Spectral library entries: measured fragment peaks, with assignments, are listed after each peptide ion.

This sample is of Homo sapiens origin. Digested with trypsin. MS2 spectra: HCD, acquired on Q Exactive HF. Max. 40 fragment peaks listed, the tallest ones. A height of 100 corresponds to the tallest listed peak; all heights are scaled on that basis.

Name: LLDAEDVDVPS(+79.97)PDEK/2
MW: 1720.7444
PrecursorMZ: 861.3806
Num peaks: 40
136.08 7
187.07 7 int DA
199.18 54 a2
205.06 9
227.18 24 b2
276.16 7 y2
300.16 10 int LDA
316.11 13 int DAE
342.20 42 b3
413.24 10 b4
429.20 17 int LDAE
431.14 14 int DAED
470.23 6 y4-H2O
488.24 27 y4
530.21 7
542.28 8 b5
585.25 25
593.27 10
643.29 9
645.24 7
654.31 100 y6-H3PO4
657.31 12 b6
752.29 68 y6
753.38 10 y7-H3PO4
756.38 9 b7
766.42 8
851.35 13 y7
868.41 25 y8-H3PO4
871.41 17 b8
966.38 29 y8
967.47 9 y9-H3PO4
1065.45 12 y9
1082.50 20 y10-H3PO4
1180.48 25 y10
1211.55 9 y11-H3PO4
1282.58 9 y12-H3PO4
1309.52 8 y11
1380.56 10 y12
1397.61 18 y13-H3PO4
1495.59 18 y13
Probability: 99%

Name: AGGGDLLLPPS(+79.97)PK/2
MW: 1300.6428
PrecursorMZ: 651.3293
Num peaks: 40
136.08 16
149.05 7
167.06 6
221.08 7
225.04 14
239.10 24
244.17 6 y2
285.01 7
287.10 7 int GGGD
299.06 12
313.19 8 y3-H3PO4
329.19 8
340.13 11 b5-H2O
341.02 17
355.07 37
358.14 13 b5
359.03 100
362.11 6 int PPS(+79.97)
400.18 6
400.23 6
410.24 8 y4-H3PO4
426.20 11
429.09 52
443.23 9 a6
453.21 11 b6-H2O
471.22 14 b6
507.29 24 y5-H3PO4
539.28 12
556.31 10 a7
566.29 9 b7-H2O
570.34 6
584.30 17 b7
587.26 11 y5-H2O
605.27 94 y5
620.38 11 y6-H3PO4
627.36 23
697.39 6 b8
718.35 25 y6
733.46 11 y7-H3PO4
831.44 20 y7
Probability: 99%

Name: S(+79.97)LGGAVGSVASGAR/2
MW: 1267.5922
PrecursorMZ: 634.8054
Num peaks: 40
129.10 23
136.06 10
136.08 14
147.11 9
155.12 14
175.12 7 y1
183.11 11 b2-H3PO4
201.12 43
228.13 6 int LGG
229.12 8
234.15 14
240.13 46 b3-H3PO4
253.09 7 a2
260.20 11
281.09 9 b2
297.16 16 b4-H3PO4
302.87 7
368.19 54 b5-H3PO4
390.21 6 y4
438.18 6
439.27 10
461.25 17 y5
467.26 39 b6-H3PO4
524.28 9 b7-H3PO4
560.32 10 y6
576.81 10
585.82 61 p-H3PO4²⁺
585.84 30
601.92 41
602.25 10
647.35 17 y7
704.37 100 y8
779.37 11
788.37 14
803.44 51 y9
874.48 15 y10
929.49 9
931.50 43 y11
988.52 24 y12
1225.12 7
Probability: 99%